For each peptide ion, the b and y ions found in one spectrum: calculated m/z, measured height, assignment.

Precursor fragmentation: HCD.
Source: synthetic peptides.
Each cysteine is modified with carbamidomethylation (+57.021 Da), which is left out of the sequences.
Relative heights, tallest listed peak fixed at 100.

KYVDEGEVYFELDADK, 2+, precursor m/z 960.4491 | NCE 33
147.113 66 y1
262.140 51 y2
292.166 30 b2
333.177 38 y3
448.204 84 y4
561.288 36 y5
690.330 32 y6
837.399 34 y7
887.396 65 b15^2
920.436 38 b8
1000.462 100 y8
1099.531 39 y9
1285.595 42 y11

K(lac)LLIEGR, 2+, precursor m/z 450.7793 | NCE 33
175.119 16 y1
232.140 17 y2
294.179 1 y5^2
314.207 10 b2
361.183 11 y3
427.292 8 b3
474.267 22 y4
587.351 100 y5
700.435 36 y6

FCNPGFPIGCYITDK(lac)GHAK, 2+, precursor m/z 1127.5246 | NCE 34
147.113 63 y1
218.150 22 y2
355.209 15 y3
412.230 50 y4
576.224 13 b5
612.346 100 y5
727.373 27 y6
828.421 62 y7
941.505 17 y8

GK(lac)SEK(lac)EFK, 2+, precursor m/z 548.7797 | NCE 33
147.113 12 y1
258.145 24 b2
294.181 17 y2
345.177 5 b3
423.224 8 y3
520.269 4 y7^2
623.340 15 y4
752.383 11 y5
839.415 100 y6